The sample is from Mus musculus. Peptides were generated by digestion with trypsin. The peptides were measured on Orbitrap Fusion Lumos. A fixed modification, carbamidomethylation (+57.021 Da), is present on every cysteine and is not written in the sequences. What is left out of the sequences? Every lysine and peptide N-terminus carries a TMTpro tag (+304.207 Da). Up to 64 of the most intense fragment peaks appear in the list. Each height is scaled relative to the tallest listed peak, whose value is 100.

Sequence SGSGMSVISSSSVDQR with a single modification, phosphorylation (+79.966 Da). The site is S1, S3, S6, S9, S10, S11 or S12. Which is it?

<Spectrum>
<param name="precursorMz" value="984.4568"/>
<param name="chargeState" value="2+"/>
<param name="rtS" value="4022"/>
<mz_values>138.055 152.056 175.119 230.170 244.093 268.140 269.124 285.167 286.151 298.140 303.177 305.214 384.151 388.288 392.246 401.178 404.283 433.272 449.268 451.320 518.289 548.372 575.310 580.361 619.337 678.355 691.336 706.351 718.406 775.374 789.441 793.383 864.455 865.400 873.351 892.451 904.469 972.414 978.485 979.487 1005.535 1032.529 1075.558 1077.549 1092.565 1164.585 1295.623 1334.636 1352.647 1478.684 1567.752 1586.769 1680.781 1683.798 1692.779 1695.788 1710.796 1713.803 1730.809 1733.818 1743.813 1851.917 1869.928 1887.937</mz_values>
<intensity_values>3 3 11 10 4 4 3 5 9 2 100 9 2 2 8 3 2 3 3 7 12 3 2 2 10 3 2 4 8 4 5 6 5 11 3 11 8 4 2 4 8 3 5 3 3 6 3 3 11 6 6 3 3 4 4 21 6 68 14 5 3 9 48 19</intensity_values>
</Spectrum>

Compatible with b1+ at 392.246 and b2+ at 449.268: S3. Not compatible: S1. Judged by y11+ at 1164.585, y12+ at 1295.623 and y13+ at 1352.647, the fit is to S3 and not to S6. y8+ at 865.400, y11+ at 1164.585 and y13+ at 1352.647 can be matched with the modification on S3, but not with it on S9. site: S3 | peptide: SGS(ph)GMSVISSSSVDQR.

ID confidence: 99%
Peaks accounted for: 175.119: y1+ | 244.093: internal-DQ | 285.167: y2-H2O+ | 286.151: y2-NH3+ | 303.177: y2+ | 305.214: tag ion | 392.246: b1+ | 401.178: y3-NH3+ | 449.268: b2+ | 518.289: b3-H3PO4+ | 575.310: b4-H3PO4+ | 691.336: y6+ | 706.351: b5-H3PO4+ | 793.383: b6-H3PO4+ | 865.400: y8+ | 873.351: b6-H2O+ | 892.451: b7-H3PO4+ | 972.414: b7-H2O+ | 978.485: y9+ | 1005.535: b8-H3PO4+ | 1077.549: y10+ | 1092.565: b9-H3PO4+ | 1164.585: y11+ | 1295.623: y12+ | 1334.636: y13-H2O+ | 1352.647: y13+ | 1478.684: y15-H3PO4+ | 1567.752: b14-H3PO4+